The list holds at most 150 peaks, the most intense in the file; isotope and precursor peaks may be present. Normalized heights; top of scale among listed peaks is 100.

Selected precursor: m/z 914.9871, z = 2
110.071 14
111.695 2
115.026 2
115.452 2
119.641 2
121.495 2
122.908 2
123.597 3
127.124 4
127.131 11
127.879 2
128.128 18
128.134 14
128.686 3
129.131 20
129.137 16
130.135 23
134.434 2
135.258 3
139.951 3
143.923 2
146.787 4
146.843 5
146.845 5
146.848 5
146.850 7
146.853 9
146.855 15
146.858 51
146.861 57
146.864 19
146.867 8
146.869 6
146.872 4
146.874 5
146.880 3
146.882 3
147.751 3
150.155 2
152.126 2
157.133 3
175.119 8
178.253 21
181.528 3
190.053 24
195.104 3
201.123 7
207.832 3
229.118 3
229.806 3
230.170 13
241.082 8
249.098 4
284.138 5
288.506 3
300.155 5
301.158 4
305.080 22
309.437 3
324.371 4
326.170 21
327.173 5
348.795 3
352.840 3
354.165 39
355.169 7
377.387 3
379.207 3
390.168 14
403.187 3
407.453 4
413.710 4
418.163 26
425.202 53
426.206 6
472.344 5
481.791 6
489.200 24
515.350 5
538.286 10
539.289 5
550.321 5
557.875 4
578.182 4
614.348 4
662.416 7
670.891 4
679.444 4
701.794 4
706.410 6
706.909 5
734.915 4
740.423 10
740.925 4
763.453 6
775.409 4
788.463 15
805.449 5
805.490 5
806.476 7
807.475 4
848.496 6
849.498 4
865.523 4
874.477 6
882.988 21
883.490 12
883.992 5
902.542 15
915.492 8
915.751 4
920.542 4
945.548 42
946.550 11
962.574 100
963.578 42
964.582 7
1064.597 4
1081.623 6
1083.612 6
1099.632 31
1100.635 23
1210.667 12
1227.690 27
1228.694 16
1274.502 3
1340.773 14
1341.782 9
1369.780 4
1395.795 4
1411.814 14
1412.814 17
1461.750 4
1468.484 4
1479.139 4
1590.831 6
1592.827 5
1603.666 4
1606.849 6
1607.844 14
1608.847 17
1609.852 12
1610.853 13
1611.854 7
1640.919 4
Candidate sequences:
  [+42.0106]-M[+15.9949]DIAIQHPWFK[+229.1629]R [firm]
Mods: acetylation on the N-terminus, oxidation on M1 and a TMT 6/10/11-plex tag on K11; Molecular formula: C82[13C]4H130N21[15N]O20S; Calculated monoisotopic mass: 1827.9657 Da; Backbone bonds with an ion: 10 of 11; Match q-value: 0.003; Protein match: Alpha-crystallin A chain (CRYAA, P02470); Order not shown by the fragments: F10-K11
Peaks accounted for: 110.071 [immonium H]; 127.124 [tag reporter]; 127.131 [tag reporter]; 128.128 [tag reporter]; 128.134 [tag reporter]; 129.131 [tag reporter]; 129.137 [tag reporter]; 130.135 [tag reporter]; 175.119 [y1]; 190.053 [b1]; 201.123 [int. DI-CO]; 229.118 [int. DI]; 230.170 [intact tag]; 241.082 [b2-CH4SO]; 284.138 [int. PW]; 300.155 [int. DIA]; 305.080 [b2]; 354.165 [b3-CH4SO]; 355.169 [b3-CH4SO M+1]; 379.207 [int. IQH]; 390.168 [a3]; 418.163 [b3]; 425.202 [b7-H2O^2]; 489.200 [b4]; 515.350 [y2-NH3]; 538.286 [b5-CH4SO]; 539.289 [b5-CH4SO M+1]; 550.321 [y6^2]; 614.348 [y7^2]; 662.416 [y3-NH3]; 670.891 [y8^2]; 679.444 [y3]; 706.410 [y9^2]; 706.909 [y9^2 M+1]; 788.463 [int. PWFK[+229.1629]]; 848.496 [y4-NH3]; 849.498 [y4-NH3 M+1]; 865.523 [y4]; 882.988 [prec-CH4SO^2]; 883.490 [prec-CH4SO^2 M+1]; 883.992 [prec-CH4SO^2 M+2]; 945.548 [y5-NH3]; 946.550 [y5-NH3 M+1]; 962.574 [y5]; 963.578 [y5 M+1]; 964.582 [y5 M+2]; 1099.632 [y6]; 1100.635 [y6 M+1]; 1210.667 [y7-NH3]; 1227.690 [y7]; 1228.694 [y7 M+1]; 1340.773 [y8]; 1341.782 [y8 M+1]; 1411.814 [y9]; 1412.814 [y9 M+1]

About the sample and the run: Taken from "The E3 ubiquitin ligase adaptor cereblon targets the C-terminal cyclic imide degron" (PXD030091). The study covers Homo sapiens and Bos taurus. The study maps C-terminal cyclic imide post-translational modifications in proteins and tests whether the E3 ligase adaptor cereblon recognises them as degrons. Proteomes of tissues (red blood cells, bovine lens) and human cell lines were profiled by TMT-labelled quantitative proteomics to see how cereblon regulates these modifications globally. Digest: trypsin. Instrument and fragmentation method: Orbitrap Fusion Lumos, HCD.